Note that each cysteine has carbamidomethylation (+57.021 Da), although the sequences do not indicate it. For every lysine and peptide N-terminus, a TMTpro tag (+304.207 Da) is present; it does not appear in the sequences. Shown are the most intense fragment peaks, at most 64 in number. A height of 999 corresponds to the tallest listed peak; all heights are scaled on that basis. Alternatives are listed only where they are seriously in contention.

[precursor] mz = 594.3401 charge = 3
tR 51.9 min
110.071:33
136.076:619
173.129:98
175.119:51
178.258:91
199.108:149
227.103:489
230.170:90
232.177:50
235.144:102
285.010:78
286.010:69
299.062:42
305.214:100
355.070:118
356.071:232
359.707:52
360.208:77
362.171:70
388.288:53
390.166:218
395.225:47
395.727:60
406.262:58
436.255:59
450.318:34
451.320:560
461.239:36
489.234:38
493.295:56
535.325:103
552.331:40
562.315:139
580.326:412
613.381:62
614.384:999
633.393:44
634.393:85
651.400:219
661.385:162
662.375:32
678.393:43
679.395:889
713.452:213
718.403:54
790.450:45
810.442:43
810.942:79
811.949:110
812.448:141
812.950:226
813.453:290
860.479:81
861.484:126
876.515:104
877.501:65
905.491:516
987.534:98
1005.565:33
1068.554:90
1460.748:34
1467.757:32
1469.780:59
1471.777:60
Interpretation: TSSVPEYVYK
Match confidence: 0.99
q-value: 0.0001; Organism: Mus musculus; Observed mass: 1779.998 Da
Ions assigned: imm. Y at 136.076, int. PE-CO at 199.108, int. PE at 227.103, cleaved tag at 305.214, int. PEY at 390.166, b1 at 406.262, y1 at 451.320, int. VPEY at 489.234, b2 at 493.295, a3 at 552.331, b3-H2O at 562.315, b3 at 580.326, y2 at 614.384, a4 at 651.400, b4-H2O at 661.385, b4 at 679.395, y3 at 713.452, y4 at 876.515, a6 at 877.501, b6 at 905.491, y5 at 1005.565, b7 at 1068.554

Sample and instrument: Sampled organism(s): Mus musculus. The sample: material: heart. The proteins were cleaved with trypsin. The peptide ions were fragmented by HCD; the mass spectrometer was Orbitrap Fusion Lumos.